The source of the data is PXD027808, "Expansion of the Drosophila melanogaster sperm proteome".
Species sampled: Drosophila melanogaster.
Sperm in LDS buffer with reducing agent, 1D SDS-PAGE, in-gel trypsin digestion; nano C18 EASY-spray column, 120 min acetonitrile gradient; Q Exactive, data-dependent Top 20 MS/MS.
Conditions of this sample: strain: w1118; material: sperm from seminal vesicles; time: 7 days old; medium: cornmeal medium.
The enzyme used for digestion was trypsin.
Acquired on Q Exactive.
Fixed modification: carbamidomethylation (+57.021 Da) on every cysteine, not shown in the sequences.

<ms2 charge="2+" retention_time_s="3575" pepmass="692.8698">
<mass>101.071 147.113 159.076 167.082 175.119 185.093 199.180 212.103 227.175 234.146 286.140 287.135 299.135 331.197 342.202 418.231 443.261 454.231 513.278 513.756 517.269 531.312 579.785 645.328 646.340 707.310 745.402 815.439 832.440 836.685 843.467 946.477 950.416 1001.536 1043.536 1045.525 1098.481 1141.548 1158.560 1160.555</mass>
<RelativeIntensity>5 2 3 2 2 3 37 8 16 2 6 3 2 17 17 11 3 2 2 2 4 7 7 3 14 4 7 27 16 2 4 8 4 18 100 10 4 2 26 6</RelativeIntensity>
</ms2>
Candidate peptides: {"LLDPNSVDLSPSK": "confident, 99%"}
Formula: C60H101N15O22; Theoretical neutral mass: 1383.7246 Da; Precursor mass error: +0.4 ppm; Observed mass: 1383.725 Da
Peaks accounted for: 147.113 -> y1+; 167.082 -> internal SP-H2O; 185.093 -> internal SP; 199.180 -> a2+; 212.103 -> internal PN; 227.175 -> b2+; 234.146 -> y2+; 299.135 -> internal PNS; 331.197 -> y3+; 342.202 -> b3+; 418.231 -> y4+; 513.756 -> y10-NH3++; 531.312 -> y5+; 579.785 -> y11++; 646.340 -> y6+; 745.402 -> y7+; 832.440 -> y8+; 946.477 -> y9+; 1043.536 -> y10+; 1158.560 -> y11+
Probably mixed in: GDIVSVGLQGGEVR, 2+, precursor 693.37. Ions: 175.119 -> y1+; 286.140 -> b3+; 517.269 -> y5+; 645.328 -> y6+; 815.439 -> y8+; 1001.536 -> y10+